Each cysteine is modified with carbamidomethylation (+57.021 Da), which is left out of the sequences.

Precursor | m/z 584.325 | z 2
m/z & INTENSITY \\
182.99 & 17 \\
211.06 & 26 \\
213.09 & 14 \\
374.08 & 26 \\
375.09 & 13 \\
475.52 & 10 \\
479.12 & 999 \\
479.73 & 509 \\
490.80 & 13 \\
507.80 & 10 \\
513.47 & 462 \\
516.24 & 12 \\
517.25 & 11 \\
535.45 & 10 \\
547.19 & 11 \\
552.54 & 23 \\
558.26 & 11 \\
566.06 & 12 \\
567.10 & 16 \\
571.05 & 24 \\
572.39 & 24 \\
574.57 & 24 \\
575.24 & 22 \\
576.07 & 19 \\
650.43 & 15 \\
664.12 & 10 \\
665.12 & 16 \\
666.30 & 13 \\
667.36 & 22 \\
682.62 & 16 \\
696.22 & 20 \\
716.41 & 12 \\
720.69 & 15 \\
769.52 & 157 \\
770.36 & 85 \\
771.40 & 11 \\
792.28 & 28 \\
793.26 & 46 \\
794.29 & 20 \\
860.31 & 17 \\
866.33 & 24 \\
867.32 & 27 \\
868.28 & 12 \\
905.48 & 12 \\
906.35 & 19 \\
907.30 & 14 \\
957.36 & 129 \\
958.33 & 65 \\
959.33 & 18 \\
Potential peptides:
1. FIIVGYVDNK [0.60]
Fragment matches:
b3 +FII	374.08
b7	792.28
prec-H2O^2	575.24

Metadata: The peptides come from proteins digested with trypsin. The data were collected using CID fragmentation. MS2 resolution: low (0.5 m/z tolerance).